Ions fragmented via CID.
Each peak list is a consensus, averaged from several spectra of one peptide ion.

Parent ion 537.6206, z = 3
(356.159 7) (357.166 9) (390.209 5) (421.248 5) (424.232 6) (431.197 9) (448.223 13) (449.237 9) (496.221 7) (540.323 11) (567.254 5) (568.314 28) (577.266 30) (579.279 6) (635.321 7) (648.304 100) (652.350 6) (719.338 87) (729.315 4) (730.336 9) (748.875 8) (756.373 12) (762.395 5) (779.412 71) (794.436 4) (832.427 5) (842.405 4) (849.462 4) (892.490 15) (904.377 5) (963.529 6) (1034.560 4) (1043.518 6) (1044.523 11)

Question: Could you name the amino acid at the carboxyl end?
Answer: Arginine, R.

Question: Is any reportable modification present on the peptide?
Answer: Yes. Modification list: carbamidomethylation on C12.

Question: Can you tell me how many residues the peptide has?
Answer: A total of 14 residues.

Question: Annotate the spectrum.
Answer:
* 648.304 = y5
* 719.338 = y6
* 779.412 = b7
* 577.266 = y4
* 568.314 = b5
* 892.490 = b8
* 448.223 = y3
* 756.373 = y13++
* 540.323 = a5
* 431.197 = y3-NH3
* 496.221 = int. HFPN
* 963.529 = b9
* 1043.518 = y9
* 832.427 = y7
* 390.209 = b7++
* 762.395 = b7-NH3
* 421.248 = b4
* 1034.560 = b10

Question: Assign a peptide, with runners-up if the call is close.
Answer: VLAHFPNIAAEC[Carbamidomethyl]LR
Estimated confidence: high, 99%